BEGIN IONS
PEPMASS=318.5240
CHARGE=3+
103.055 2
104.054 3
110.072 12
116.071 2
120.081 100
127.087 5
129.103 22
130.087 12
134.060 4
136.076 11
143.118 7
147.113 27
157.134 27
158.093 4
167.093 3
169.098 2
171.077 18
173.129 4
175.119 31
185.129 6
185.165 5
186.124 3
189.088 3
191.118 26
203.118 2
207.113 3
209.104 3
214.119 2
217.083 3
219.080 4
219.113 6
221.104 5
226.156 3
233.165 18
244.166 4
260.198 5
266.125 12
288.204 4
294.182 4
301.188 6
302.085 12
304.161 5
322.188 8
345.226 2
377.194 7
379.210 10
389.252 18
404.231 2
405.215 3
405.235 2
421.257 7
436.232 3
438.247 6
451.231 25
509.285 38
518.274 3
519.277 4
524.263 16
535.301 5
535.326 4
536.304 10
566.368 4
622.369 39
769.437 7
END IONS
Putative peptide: LAFIAH[+57.0215]PK 0.75
Annotated peaks:
ion	m/z
imm. H	110.072
imm. F	120.081
y1-H2O	129.103
y1-NH3	130.087
y1	147.113
a2	157.134
b2	185.129
int. AF-CO	191.118
int. AF	219.113
y2-H2O	226.156
y2	244.166
int. AH[+57.0215]	266.125
int. IAH[+57.0215]	379.210
b7 2+	404.231
y3	438.247
y4	509.285
y5	622.369
y6	769.437

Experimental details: Sample organism: Mus musculus. Proteins were cut into peptides with trypsin. Acquisition was done on Q Exactive HF. Where isotope peaks gave a fragment's charge, it was converted to its singly charged m/z.